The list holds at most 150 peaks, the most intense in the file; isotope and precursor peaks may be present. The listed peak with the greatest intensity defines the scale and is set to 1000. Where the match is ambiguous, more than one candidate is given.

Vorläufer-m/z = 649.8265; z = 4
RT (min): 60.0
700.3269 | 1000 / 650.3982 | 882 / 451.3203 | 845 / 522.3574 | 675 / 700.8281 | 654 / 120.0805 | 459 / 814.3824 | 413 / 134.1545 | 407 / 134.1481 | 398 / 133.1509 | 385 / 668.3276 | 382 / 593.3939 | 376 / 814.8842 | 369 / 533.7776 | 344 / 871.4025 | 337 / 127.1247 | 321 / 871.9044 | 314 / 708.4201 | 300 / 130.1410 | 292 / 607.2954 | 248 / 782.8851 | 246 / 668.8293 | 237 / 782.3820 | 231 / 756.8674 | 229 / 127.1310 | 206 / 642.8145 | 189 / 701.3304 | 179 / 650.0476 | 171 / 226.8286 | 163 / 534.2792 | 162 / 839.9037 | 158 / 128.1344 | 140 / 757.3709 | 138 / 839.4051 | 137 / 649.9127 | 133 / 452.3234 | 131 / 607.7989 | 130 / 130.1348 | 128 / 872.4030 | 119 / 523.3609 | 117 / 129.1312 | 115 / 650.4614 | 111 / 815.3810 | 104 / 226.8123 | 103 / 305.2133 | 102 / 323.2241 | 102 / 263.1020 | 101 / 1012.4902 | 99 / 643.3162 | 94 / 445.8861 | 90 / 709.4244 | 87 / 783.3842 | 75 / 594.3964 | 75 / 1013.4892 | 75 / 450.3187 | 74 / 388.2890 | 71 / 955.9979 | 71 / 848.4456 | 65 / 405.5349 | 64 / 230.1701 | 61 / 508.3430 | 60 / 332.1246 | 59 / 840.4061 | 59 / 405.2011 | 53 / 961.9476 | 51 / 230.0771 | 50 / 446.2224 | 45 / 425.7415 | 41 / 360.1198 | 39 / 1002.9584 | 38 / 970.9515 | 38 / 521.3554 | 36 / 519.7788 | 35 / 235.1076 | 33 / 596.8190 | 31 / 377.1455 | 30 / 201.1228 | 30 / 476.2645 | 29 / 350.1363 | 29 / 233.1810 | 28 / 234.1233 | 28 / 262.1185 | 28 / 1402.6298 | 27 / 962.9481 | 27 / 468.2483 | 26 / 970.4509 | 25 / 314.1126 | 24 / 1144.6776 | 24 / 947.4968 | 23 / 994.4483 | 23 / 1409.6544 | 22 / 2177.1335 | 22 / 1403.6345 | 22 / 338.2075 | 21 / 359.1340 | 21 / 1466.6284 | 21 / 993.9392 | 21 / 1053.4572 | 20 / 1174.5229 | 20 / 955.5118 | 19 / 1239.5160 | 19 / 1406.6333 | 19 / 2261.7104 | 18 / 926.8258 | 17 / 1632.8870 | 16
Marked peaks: 120.08 [imm. F], 127.12 [reporter ion], 127.13 [reporter ion], 128.13 [reporter ion], 129.13 [reporter ion], 130.13 [reporter ion], 130.14 [reporter ion], 133.15 [reporter ion], 134.15 [reporter ion], 134.15 [reporter ion], 230.08 [int DN], 234.12 [int NF-CO], 235.11 [int FD-CO], 262.12 [int NF], 263.10 [int FD], 305.21 [tag ion], 377.15 [int DNF], 425.74 [b4++], 451.32 [y1], 452.32 [y1 iso1], 476.26 [b5++], 522.36 [y2], 523.36 [y2 iso1], 533.78 [b6++], 534.28 [b6++ iso1], 593.39 [y3], 594.40 [y3 iso1], 607.30 [b7++], 607.80 [b7++ iso1], 642.81 [b8++], 643.32 [b8++ iso1], 700.33 [b9++], 700.83 [b9++ iso1], 701.33 [b9++ iso2], 708.42 [y4], 709.42 [y4 iso1], 756.87 [b10++], 757.37 [b10++ iso1], 814.38 [b11++], 814.88 [b11++ iso1], 815.38 [b11++ iso2], 871.40 [b12++], 871.90 [b12++ iso1], 872.40 [b12++ iso2], 993.94 [b14-NH3++], 994.45 [b14-NH3++ iso1]
Best match: [TMTpro]-YRPETDM[Oxidation]ADLDNFDAAK[TMTpro]
Certainty: 0.99
Chemical formula: C100[13C]14H176N24[15N]4O38S | Monoisotopic mass: 2595.2772 Da | Share of listed intensity explained: 69% | Bond coverage: 13 of 16 | Order not fixed by the main ion series: Y1-E4

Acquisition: The proteins were cleaved with trypsin. The experiment used Orbitrap Fusion Lumos as its mass spectrometer.